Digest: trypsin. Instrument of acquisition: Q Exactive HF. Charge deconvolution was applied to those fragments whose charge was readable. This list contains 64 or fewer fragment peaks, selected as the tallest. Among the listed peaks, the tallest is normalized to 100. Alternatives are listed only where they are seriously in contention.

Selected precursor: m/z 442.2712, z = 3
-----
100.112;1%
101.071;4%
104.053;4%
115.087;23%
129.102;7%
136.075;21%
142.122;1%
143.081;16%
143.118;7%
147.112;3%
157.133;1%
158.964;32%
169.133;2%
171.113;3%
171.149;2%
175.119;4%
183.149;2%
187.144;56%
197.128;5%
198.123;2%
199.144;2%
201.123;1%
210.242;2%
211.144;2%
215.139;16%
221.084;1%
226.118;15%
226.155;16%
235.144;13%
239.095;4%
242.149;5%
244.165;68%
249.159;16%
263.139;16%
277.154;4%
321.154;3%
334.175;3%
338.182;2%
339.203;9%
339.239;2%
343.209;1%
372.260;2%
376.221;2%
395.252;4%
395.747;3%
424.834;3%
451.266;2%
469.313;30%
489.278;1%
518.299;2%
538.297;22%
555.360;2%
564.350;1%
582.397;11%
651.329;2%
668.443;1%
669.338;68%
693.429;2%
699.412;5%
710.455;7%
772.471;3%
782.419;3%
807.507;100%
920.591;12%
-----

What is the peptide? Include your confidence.
  AAVYLPQIPKPK	0.99

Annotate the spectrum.
101.07 imm(Q), 115.09 a2, 129.10 y1-H2O, 136.08 imm(Y), 143.08 b2, 143.12 int AV-CO, 147.11 y1, 171.11 int AV, 183.15 int LP-CO, 198.12 int PQ-CO, 211.14 int LP, 226.12 int PQ, 226.16 y2-H2O, 235.14 int VY-CO, 242.15 b3, 244.17 y2, 249.16 int YL-CO, 263.14 int VY, 277.15 int YL, 334.18 int AVY, 339.20 int LPQ, 339.24 int IPK, 372.26 y3, 376.22 int VYL, 395.75 y7-NH3++, 469.31 y4, 518.30 b5, 564.35 int PQIPK, 582.40 y5, 693.43 y6-NH3, 710.46 y6, 807.51 y7, 920.59 y8

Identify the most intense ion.
The peak at m/z 807.507 belongs to y7, i.e. the last 7 residues (PQIPKPK), charge 1+.

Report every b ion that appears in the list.
b2, b3 and b5.

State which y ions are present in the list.
y1, y2, y3, y4, y5, y6, y7 and y8.